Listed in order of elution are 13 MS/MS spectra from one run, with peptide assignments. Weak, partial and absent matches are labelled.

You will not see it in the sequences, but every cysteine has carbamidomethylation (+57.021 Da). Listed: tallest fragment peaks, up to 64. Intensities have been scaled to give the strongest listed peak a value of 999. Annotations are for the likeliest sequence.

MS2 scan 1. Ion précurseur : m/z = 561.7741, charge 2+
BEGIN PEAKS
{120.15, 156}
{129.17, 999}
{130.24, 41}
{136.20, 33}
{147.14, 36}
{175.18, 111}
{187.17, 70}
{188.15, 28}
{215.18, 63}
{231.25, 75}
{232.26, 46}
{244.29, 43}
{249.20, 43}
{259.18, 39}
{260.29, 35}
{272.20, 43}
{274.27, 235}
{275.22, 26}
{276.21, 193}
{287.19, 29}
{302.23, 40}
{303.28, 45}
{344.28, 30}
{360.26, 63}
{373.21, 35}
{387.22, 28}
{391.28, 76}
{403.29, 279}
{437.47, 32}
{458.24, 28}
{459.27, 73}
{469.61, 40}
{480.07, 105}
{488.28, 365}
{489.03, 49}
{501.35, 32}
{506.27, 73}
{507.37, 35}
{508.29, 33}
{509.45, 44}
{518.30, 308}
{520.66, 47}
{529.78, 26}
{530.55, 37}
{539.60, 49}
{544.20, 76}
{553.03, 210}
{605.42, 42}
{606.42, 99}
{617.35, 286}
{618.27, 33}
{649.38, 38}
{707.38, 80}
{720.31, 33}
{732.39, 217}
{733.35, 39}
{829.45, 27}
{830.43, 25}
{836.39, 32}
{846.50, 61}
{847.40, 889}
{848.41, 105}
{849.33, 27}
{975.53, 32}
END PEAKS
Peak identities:
175.18	y1
274.27	y2
403.29	y3
518.30	y4
617.35	y5
732.39	y6
847.40	y7
975.53	y8
276.21	b2
391.28	b3
506.27	b4
605.42	b5
720.31	b6
501.35	y4-NH3
829.45	y7-H2O
259.18	b2-NH3
373.21	b3-H2O
488.28	y8^2+ or b4-H2O
553.03	prec-H2O^2+
618.27	y5 isotope
733.35	y6 isotope
848.41	y7 isotope
Best hit: FKDDVN[+0.9840]EVR
P(correct): 99%
Lower-ranked matches: none
Explained intensity: 55%

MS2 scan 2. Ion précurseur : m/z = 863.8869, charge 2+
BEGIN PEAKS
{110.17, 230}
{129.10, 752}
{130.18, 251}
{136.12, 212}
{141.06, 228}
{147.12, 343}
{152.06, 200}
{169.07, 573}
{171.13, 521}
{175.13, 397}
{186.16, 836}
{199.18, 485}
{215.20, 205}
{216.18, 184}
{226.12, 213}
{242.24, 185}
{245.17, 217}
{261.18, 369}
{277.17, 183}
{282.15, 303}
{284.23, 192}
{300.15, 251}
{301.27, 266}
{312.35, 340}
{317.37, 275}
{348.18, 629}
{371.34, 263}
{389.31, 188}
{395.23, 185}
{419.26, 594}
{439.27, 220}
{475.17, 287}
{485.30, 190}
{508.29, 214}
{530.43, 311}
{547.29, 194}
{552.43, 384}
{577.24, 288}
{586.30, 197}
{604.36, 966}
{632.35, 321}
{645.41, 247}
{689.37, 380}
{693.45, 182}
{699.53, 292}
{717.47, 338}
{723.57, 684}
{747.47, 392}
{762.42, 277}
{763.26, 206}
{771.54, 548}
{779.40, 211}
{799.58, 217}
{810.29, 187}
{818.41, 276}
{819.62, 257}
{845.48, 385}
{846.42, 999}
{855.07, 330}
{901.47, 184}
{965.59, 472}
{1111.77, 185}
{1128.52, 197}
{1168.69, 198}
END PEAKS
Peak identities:
147.12	y1
261.18	y2
348.18	y3
419.26	y4
632.35	y6
747.47	y7
965.59	y8
1128.52	y9
771.54	y13^2+
186.16	b2
485.30	b5
762.42	b7
129.10	y1-H2O
169.07	b2-NH3
855.07	prec-H2O^2+
136.12	immonium Y
Best hit: GQPTTNYW[+31.9898]DNVASNK
P(correct): 90%
Lower-ranked matches: none
Explained intensity: 33%

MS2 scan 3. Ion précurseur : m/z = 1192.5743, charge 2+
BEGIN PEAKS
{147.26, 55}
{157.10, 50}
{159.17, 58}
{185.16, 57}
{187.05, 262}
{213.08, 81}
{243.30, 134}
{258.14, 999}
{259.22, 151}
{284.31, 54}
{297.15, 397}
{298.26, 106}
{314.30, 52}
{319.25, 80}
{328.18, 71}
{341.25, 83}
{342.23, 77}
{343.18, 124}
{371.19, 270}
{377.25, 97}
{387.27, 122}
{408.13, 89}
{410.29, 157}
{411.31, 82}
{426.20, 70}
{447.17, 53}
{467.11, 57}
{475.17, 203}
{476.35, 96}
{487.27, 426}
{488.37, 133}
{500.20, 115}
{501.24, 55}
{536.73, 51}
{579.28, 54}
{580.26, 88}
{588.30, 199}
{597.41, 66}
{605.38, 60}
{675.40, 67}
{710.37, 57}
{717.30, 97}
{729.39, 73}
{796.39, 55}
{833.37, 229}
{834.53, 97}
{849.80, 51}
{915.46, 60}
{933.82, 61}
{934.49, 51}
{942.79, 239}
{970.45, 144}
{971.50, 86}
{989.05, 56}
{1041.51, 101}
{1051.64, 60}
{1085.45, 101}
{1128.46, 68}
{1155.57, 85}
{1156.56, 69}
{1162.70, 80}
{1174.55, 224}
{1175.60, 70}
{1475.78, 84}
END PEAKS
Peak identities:
147.26	y1
319.25	y3
487.27	y5
588.30	y6
675.40	y7
833.37	y9
970.45	y10
1041.51	y11
1475.78	y15
187.05	b2
258.14	b3
371.19	b4
500.20	b5
597.41	b6
796.39	b8
729.39	y15-H2O^2+
579.28	b6-H2O
580.26	b6-NH3
159.17	a2
343.18	a4
488.37	y5 isotope
834.53	y9 isotope
971.50	y10 isotope
Best hit: DAAIEPAQIGYVN[+0.9840]AHGTSTPAGDK
P(correct): 90%
Lower-ranked matches: none
Explained intensity: 50%

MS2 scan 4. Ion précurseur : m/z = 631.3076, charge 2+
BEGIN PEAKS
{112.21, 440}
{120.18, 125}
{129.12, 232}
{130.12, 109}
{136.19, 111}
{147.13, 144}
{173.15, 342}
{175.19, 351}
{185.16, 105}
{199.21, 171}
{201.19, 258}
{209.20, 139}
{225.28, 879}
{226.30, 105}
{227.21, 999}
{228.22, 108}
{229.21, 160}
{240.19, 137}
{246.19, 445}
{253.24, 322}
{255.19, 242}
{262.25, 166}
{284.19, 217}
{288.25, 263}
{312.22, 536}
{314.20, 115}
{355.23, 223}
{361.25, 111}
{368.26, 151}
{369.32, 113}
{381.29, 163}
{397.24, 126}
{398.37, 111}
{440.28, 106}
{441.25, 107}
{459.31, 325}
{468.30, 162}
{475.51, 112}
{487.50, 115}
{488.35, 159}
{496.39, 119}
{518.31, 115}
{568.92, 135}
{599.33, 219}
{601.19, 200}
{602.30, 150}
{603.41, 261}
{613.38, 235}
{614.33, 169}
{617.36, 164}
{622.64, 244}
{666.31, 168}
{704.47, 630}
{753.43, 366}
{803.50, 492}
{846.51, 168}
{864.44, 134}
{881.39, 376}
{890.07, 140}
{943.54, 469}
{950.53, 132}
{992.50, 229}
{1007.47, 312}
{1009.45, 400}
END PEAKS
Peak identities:
175.19	y1
288.25	y2
488.35	y4
617.36	y5
704.47	y6
803.50	y7
950.53	y8
1007.47	y9
255.19	b2
312.22	b3
459.31	b4
441.25	b4-H2O
227.21	a2
284.19	a3
622.64	prec-H2O^2+
Best hit: [+26.0157]-DLGM[+15.9949]VSEAELR
P(correct): 80%
Lower-ranked matches: something unlisted (20%)

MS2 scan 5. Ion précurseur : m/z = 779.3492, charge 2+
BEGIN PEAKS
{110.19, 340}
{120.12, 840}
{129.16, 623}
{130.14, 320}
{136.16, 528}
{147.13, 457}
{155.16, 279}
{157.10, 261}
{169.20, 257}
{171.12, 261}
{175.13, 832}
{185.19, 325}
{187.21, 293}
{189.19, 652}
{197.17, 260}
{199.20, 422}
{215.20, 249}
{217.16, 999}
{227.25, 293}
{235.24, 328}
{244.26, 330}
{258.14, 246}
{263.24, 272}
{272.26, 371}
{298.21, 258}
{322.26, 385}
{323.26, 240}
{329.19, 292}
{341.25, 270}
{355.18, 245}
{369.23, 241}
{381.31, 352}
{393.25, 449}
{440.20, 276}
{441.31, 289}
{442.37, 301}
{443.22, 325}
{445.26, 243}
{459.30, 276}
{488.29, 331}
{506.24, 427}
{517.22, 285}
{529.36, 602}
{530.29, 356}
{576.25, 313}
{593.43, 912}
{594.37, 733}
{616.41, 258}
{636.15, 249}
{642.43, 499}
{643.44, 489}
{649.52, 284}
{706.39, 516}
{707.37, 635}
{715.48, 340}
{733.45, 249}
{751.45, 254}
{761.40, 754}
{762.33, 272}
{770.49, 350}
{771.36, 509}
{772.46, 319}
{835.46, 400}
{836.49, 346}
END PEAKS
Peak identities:
175.13	y1
322.26	y2
393.25	y3
506.24	y4
593.43	y5
706.39	y6
835.46	y7
217.16	b2
157.10	y1-H2O
488.29	y4-H2O
576.25	b5-NH3
189.19	a2
120.12	immonium F
Best hit: SEFDNEEISLAM[+15.9949]R with an M+1 precursor
P(correct): 99%
Lower-ranked matches: none
Explained intensity: 29%

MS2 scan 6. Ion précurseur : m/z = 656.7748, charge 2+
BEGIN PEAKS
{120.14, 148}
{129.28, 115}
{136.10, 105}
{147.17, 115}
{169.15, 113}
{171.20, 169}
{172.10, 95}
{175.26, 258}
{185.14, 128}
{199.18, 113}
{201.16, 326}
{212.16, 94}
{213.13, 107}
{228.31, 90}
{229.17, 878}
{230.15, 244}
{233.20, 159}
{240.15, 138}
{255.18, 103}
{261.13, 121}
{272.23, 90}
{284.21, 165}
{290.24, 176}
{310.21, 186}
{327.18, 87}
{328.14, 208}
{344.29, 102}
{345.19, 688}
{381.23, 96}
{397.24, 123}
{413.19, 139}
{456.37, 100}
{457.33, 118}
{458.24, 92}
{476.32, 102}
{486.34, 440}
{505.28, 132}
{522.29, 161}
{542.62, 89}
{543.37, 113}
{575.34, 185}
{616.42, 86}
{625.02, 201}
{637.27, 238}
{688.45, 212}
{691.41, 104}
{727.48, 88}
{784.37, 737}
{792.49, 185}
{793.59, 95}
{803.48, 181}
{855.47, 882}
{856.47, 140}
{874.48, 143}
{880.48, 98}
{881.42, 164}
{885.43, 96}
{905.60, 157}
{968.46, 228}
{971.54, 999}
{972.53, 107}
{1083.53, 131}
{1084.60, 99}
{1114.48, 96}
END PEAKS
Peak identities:
175.26	y1
522.29	y3
637.27	y4
784.37	y5
855.47	y6
968.46	y7
1083.53	y8
230.15	b2
345.19	b3
458.24	b4
505.28	y3-NH3
212.16	b2-H2O
213.13	b2-NH3
327.18	b3-H2O
328.14	b3-NH3
120.14	immonium F
856.47	y6 isotope
1084.60	y8 isotope
Best hit: DNDLAFDW[+31.9898]ER
P(correct): 85%
Lower-ranked matches: something unlisted (15%)
Explained intensity: 37%

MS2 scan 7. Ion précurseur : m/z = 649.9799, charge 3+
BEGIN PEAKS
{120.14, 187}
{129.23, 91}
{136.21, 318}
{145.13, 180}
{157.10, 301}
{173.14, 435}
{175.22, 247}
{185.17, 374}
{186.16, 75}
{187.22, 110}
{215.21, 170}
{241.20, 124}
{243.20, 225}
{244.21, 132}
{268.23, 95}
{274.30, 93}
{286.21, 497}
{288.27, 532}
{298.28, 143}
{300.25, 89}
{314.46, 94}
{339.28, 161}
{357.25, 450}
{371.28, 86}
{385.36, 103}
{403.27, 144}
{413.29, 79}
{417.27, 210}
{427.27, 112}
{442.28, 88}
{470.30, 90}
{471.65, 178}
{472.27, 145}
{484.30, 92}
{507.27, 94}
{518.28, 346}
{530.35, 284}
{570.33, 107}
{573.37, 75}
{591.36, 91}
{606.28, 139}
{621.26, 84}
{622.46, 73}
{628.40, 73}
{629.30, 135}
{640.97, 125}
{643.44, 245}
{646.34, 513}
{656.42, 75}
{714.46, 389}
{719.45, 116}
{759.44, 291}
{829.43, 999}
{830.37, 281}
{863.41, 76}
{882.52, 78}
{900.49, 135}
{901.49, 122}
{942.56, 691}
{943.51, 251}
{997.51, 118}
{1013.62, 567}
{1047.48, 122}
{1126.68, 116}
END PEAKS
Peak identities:
175.22	y1
288.27	y2
403.27	y3
518.28	y4
646.34	y5
759.44	y6
882.52	y15^2+
185.17	b2
298.28	b3
427.27	b4
1047.48	b9
628.40	y5-H2O
629.30	y5-NH3
442.28	y8-H2O^2+
157.10	y1-H2O or a2
120.14	immonium F
Best hit: ALLEFDDQDAALQN[+0.9840]DIR
P(correct): 98%
Lower-ranked matches: none
Explained intensity: 28%

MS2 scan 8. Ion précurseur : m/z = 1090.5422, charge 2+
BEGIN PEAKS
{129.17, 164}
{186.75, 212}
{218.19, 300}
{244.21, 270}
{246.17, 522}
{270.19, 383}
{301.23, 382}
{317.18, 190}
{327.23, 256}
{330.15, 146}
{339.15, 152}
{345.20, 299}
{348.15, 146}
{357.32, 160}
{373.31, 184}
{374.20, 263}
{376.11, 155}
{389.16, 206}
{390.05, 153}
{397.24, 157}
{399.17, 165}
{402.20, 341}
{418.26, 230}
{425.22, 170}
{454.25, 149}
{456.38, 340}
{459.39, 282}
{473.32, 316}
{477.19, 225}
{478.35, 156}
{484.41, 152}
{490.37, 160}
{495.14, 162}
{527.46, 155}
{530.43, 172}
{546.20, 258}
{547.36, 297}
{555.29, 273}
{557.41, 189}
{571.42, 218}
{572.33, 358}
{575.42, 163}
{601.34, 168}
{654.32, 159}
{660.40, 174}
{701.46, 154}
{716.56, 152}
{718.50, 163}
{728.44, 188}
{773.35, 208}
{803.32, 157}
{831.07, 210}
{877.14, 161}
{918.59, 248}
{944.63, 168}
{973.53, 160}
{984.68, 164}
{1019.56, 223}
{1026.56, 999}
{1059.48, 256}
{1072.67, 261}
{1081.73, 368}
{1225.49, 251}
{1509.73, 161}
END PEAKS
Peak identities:
244.21	y2
301.23	y3
459.39	y5
546.20	y6
716.56	y8
1225.49	y13
1509.73	y16
918.59	y20^2+
246.17	b2
345.20	b3
473.32	b5
572.33	b6
728.44	b8
129.17	y1-H2O
327.23	b3-H2O
555.29	b6-NH3
654.32	b7-NH3
218.19	a2
317.18	a3
374.20	a4
402.20	b4 or y4
1081.73	prec-H2O^2+
Best hit: NMVGAVVGVQPFGGEGLSGTGPK with a sodium ion in place of a proton (+21.982 Da); the site is not settled
P(correct): 90%
Lower-ranked matches: none

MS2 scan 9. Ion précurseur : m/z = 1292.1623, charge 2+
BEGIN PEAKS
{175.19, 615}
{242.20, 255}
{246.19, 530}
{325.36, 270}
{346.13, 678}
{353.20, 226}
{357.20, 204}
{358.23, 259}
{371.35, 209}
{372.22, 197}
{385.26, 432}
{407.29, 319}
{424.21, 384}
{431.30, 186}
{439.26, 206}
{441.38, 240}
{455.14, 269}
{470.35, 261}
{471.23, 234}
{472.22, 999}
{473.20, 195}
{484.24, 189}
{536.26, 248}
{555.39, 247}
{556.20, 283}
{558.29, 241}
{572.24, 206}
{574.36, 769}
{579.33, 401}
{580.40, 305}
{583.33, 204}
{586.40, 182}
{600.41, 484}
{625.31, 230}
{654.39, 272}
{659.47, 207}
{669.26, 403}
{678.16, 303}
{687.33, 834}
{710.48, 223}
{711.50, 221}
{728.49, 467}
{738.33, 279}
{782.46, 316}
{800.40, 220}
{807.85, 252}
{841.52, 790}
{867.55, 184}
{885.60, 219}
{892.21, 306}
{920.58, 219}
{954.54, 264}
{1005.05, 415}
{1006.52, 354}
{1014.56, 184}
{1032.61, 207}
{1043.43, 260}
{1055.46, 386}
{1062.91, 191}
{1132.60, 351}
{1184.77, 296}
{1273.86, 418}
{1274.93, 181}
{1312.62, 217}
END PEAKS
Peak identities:
175.19	y1
246.19	y2
472.22	y4
600.41	y5
728.49	y6
841.52	y7
954.54	y8
1055.46	y9
1184.77	y10
346.13	b3
574.36	b5
687.33	b6
800.40	b7
1043.43	b9
357.20	y3-H2O
358.23	y3-NH3
583.33	y5-NH3
710.48	y6-H2O
441.38	b4-H2O
556.20	b5-H2O
782.46	b7-H2O
431.30	a4
659.47	a6
473.20	y4 isotope
Best hit: TEDIDLINEIN[+0.9840]KETILQQPEAR
P(correct): 75%
Lower-ranked matches: TEDIDLINEINKETILQQPEAR with an M+1 precursor (20%)

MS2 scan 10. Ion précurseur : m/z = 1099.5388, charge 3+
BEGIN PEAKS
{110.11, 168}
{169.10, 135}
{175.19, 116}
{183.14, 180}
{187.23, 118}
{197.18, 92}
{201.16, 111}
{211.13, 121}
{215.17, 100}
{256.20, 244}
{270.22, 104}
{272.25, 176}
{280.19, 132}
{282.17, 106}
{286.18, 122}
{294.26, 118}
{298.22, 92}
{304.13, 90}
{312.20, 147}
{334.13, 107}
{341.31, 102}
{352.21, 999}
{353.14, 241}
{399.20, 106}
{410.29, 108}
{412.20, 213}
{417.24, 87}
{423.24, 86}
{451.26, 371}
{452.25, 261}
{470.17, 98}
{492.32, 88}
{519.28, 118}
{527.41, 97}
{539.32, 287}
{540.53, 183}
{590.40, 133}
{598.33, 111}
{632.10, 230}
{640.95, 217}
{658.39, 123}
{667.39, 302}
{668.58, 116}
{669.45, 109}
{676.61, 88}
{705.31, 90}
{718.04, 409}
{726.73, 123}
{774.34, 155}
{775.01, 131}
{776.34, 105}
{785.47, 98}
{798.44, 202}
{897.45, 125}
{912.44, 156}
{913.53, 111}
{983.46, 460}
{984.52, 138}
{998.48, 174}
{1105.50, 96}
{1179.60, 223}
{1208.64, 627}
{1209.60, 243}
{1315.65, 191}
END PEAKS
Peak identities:
175.19	y1
519.28	y4
705.31	y6
776.34	y7
1105.50	y10
1315.65	y12
658.39	y12^2+
169.10	b2
282.17	b3
410.29	b4
539.32	b5
912.44	b8
983.46	b9
1179.60	b11
270.22	y2-H2O or b5^2+
913.53	b8 isotope
984.52	b9 isotope
Best hit: APLQEPEM[+15.9949]APVTATISDTLPITVEAADACP[+15.9949]R
P(correct): 30%
Lower-ranked matches: something unlisted (70%)

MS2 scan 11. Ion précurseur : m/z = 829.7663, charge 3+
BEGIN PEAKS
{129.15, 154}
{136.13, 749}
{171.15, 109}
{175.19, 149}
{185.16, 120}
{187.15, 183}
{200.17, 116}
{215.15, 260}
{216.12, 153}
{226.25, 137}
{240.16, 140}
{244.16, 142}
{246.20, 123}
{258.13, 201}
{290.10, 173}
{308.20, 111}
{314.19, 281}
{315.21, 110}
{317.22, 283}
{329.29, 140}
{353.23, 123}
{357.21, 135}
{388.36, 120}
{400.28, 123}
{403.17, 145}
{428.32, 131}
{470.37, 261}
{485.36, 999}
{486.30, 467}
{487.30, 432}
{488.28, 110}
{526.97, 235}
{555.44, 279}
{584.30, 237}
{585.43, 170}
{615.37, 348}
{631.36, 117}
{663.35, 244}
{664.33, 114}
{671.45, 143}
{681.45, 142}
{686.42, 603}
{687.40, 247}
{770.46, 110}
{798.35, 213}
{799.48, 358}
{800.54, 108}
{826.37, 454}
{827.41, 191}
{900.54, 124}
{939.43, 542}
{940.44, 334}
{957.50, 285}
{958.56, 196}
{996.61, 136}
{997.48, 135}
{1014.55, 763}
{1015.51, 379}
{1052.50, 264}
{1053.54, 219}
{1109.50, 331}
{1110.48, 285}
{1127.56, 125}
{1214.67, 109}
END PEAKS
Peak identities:
329.29	y7^2+
686.42	y13^2+
136.13	b3^2+
400.28	b4
615.37	b12^2+
129.15	y1-H2O
357.21	y4-NH3
900.54	y9-NH3
1127.56	y11-NH3
200.17	b2 or y2-H2O
258.13	y3-NH3 or b5^2+
Best hit: QAAEDADVSVENIARIFSPVVGAK with an M+1 precursor
P(correct): 30%
Lower-ranked matches: something unlisted (70%)

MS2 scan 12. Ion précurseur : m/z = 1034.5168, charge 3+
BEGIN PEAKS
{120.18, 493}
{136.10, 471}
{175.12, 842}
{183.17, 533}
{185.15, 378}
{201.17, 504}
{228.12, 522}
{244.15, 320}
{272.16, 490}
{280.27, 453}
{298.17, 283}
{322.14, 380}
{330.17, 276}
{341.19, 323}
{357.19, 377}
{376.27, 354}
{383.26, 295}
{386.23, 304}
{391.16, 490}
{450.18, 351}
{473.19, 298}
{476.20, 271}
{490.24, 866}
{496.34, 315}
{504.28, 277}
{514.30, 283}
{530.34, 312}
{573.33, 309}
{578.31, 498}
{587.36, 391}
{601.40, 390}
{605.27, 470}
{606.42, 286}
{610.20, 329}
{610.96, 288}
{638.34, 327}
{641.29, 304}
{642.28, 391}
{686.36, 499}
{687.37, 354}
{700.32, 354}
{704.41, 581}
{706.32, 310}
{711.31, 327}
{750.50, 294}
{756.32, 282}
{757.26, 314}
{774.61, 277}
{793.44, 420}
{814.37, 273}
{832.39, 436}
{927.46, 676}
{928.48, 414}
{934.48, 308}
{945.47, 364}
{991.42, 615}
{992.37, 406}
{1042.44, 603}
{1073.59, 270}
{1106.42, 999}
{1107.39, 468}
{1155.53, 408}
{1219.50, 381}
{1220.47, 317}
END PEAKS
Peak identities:
175.12	y1
322.14	y2
450.18	y3
578.31	y4
706.32	y5
934.48	y7
991.42	y8
1106.42	y9
1219.50	y10
391.16	b4
504.28	b5
605.27	b6
704.41	b7
832.39	b8
945.47	b9
473.19	b9^2+
1073.59	b10
700.32	b14^2+
757.26	b15^2+
686.36	b7-H2O
814.37	b8-H2O
927.46	b9-H2O
476.20	a5
120.18	immonium F
928.48	b9-H2O isotope
992.37	y8 isotope
1107.39	y9 isotope
1220.47	y10 isotope
Best hit: FAGDITVQLQGDGPLSLAVIN[+0.9840]GNNQQQM[+15.9949]R
P(correct): 85%
Lower-ranked matches: something unlisted (15%)
Explained intensity: 48%

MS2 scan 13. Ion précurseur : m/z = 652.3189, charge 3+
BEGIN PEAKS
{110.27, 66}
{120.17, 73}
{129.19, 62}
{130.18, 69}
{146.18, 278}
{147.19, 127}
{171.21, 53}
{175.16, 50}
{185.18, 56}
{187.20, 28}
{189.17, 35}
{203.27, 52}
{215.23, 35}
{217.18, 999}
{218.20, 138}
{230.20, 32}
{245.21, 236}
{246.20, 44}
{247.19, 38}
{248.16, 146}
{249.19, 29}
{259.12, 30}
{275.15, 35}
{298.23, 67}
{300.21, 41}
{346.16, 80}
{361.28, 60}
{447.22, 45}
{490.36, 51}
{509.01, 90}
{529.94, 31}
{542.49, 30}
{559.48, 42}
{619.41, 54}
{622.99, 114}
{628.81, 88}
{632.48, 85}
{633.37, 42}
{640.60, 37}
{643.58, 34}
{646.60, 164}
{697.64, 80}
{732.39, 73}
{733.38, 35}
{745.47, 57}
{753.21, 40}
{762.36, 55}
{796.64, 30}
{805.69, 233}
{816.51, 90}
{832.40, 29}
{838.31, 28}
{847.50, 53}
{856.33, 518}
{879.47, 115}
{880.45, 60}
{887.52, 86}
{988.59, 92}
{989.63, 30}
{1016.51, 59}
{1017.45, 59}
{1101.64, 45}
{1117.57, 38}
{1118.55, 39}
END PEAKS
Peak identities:
490.36	y4
619.41	y5
187.20	b2
215.23	b4^2+
129.19	y1-H2O
130.18	y1-NH3
298.23	b3-NH3
346.16	b6^2+ or y8^3+
646.60	prec-H2O^3+
120.17	immonium F
Best hit: EGKNFNNDFRNEMIVK
P(correct): 80%
Lower-ranked matches: something unlisted (20%)

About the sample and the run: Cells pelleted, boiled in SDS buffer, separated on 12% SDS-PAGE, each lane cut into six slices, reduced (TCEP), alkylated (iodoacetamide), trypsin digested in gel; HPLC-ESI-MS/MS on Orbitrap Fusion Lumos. Sample details: organism: Salmonella enterica serovar Typhimurium; material: cells; medium: M9CA medium with glucose. Digested with trypsin. The experiment used Orbitrap Fusion Lumos as its mass spectrometer. MS2 resolution: low (0.5 m/z tolerance).